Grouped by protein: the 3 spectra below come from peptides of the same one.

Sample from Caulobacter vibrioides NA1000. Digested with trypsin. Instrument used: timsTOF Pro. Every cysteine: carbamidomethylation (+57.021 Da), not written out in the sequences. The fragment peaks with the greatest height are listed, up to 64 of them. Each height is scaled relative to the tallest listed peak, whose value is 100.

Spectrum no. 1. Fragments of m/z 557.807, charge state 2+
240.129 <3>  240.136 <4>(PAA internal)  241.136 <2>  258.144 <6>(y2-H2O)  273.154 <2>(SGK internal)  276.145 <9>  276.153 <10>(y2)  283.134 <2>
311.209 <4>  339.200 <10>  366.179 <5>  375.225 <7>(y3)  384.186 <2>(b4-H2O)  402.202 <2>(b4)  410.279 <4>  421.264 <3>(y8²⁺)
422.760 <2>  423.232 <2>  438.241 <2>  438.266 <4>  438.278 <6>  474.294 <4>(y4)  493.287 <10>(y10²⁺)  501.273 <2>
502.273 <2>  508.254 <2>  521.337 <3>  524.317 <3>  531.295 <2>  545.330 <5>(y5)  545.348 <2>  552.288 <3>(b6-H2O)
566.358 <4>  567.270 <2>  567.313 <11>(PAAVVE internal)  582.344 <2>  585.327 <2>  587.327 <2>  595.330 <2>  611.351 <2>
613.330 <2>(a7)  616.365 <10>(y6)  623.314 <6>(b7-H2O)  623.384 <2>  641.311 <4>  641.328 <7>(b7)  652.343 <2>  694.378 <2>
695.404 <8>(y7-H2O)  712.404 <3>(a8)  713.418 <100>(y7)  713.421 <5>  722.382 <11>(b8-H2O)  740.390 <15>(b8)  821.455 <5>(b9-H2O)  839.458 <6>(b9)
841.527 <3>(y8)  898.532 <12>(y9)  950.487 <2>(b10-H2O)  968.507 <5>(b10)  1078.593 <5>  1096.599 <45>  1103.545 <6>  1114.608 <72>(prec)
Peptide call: ESGKPAAVVEK
Chance of being right: 99%

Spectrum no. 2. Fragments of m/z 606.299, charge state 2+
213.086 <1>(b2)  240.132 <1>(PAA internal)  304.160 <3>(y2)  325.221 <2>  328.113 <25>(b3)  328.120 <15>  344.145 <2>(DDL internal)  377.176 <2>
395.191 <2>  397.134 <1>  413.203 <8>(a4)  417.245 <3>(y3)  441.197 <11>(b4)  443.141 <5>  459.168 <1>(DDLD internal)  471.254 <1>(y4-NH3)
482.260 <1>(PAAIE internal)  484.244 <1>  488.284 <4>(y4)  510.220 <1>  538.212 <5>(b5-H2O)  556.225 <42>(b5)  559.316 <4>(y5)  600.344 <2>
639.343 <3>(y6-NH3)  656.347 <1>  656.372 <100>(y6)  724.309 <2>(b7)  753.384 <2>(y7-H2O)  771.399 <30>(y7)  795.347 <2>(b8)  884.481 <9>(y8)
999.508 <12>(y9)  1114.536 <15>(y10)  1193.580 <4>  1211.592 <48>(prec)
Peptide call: PDDLDPAAIER
Chance of being right: 99%

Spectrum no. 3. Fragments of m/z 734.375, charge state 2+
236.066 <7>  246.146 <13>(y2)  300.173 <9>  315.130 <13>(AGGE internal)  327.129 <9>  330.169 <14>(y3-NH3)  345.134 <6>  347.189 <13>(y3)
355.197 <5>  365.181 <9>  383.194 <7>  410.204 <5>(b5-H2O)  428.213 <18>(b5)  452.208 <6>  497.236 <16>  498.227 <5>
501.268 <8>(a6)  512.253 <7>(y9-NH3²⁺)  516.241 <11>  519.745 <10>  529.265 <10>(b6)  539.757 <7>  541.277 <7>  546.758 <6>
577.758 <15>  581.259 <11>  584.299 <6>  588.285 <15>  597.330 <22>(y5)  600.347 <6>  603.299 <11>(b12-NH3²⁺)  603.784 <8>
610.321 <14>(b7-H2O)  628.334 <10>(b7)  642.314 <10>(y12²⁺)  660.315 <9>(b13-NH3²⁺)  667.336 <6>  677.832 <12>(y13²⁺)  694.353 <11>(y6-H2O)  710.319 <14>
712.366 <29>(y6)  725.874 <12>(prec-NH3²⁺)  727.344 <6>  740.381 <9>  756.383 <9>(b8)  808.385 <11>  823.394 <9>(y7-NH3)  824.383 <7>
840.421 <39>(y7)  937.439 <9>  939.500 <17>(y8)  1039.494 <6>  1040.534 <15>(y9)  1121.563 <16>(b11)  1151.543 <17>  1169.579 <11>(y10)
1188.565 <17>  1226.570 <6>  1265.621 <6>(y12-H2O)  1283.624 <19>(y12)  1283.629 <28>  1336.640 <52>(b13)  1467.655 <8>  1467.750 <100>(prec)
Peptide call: LAGGETVQDHLTNL
Chance of being right: 99%

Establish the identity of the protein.
Elongation factor Ts (tsf, B8GWS2).

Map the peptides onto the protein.
LAGGETVQDHLTNL (119-132), PDDLDPAAIER (206-216), ESGKPAAVVEK (227-237).

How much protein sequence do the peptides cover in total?
They cover 36 of 312 residues (12%).